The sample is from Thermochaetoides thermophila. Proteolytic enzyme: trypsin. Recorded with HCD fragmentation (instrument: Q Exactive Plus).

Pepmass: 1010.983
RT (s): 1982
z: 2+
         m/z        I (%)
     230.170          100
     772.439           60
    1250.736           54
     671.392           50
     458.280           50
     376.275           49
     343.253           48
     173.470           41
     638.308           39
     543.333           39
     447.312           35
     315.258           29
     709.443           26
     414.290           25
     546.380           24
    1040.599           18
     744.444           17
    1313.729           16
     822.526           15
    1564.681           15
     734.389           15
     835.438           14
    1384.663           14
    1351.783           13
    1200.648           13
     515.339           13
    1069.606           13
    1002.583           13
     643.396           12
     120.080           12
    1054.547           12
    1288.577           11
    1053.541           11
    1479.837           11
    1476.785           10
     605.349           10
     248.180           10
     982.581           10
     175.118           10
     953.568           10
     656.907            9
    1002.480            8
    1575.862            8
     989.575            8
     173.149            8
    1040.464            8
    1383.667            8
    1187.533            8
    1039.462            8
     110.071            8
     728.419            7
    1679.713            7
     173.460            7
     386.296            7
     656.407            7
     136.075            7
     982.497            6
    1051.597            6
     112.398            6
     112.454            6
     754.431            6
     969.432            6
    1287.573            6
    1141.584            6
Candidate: [+229.1629]-LDFETFASQDFAMGGR (prob. 99%)
PTMs: a TMT 6/10/11-plex tag on the N-terminus; Calculated mass: 2019.9563 Da; Intensity explained: 35%; Cleavages seen: 9 of 15; From protein: Uncharacterized protein (CTHT_0002710, G0RZE8); Taxon: Chaetomium thermophilum; Neutral mass: 2019.951 Da; Order taken from the database: S8-D10, F11-G15
Peak assignments: [(120.08, "immonium F"), (175.12, "y1+"), (230.17, "whole tag"), (315.26, "a1+"), (343.25, "b1+"), (458.28, "b2+"), (605.35, "b3+"), (638.31, "y6+"), (734.39, "b4+"), (835.44, "b5+"), (982.50, "b6+"), (1002.48, "precursor-NH3++"), (1039.46, "y10+"), (1040.46, "y10+ M+1"), (1053.54, "b7+"), (1054.55, "b7+ M+1"), (1287.57, "y12+"), (1383.67, "b10+"), (1384.66, "b10+ M+1")]
Further peaks fit a co-eluting peptide: [+229.1629]-LAEQTPLSMLYVAK[+229.1629], 2+, precursor 1011.59. Ions: y1+ 376.28, b2+ 414.29, y2+ 447.31, b3+ 543.33, y3+ 546.38, b4+ 671.39, y4+ 709.44, b5+ 772.44, y5+ 822.53, y6+ 953.57, b7+ 982.58, y7+ 1040.60, b8+ 1069.61, b9+ 1200.65, y9+ 1250.74, b10+ 1313.73, y10+ 1351.78, b11+ 1476.79, y11+ 1479.84, b12+ 1575.86